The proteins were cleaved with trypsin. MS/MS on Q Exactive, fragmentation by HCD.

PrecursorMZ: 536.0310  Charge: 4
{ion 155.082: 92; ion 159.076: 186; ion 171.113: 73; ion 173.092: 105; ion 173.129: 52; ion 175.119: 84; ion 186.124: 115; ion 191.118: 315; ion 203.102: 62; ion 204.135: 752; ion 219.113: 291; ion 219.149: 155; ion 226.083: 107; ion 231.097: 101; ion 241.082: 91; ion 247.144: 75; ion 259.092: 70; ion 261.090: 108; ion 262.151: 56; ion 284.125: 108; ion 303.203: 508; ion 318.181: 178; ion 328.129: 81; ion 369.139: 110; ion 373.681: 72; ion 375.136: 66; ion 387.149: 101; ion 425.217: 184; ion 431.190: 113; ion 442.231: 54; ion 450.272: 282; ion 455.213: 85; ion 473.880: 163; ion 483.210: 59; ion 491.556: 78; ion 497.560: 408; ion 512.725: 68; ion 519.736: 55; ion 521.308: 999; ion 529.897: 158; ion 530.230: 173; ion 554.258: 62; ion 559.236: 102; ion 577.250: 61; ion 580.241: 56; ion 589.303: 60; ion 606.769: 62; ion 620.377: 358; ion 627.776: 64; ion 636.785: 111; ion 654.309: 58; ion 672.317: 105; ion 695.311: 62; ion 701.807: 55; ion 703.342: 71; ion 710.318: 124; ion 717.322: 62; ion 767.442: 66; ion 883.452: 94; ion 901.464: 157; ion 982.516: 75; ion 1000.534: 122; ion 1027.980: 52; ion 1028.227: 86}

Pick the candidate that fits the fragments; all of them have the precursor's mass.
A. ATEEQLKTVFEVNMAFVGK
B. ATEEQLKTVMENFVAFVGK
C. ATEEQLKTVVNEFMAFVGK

It is B, ATEEQLKTVMENFVAFVGK. Matches among the b and y ions: 9 for A, 11 for B and 9 for C.

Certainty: firm
Peak annotations: 155.082 = b2-H2O, 171.113 = internal VA, 173.092 = b2, 186.124 = y2-H2O, 191.118 = internal AF-CO, 203.102 = internal TE-CO, 204.135 = y2, 219.113 = internal AF, 219.149 = internal FV-CO, 231.097 = internal TE, 241.082 = internal EE-H2O, 247.144 = internal FV, 259.092 = internal EE, 261.090 = internal ME, 284.125 = b3-H2O, 303.203 = y3, 318.181 = internal FVA, 369.139 = internal EEQ-H2O, 375.136 = internal MEN, 387.149 = internal EEQ, 442.231 = b8-H2O 2+, 450.272 = y4, 521.308 = y5, 559.236 = b5, 620.377 = y6, 654.309 = b6-H2O, 672.317 = b6, 767.442 = y7, 883.452 = b8-H2O, 901.464 = b8, 982.516 = b9-H2O, 1000.534 = b9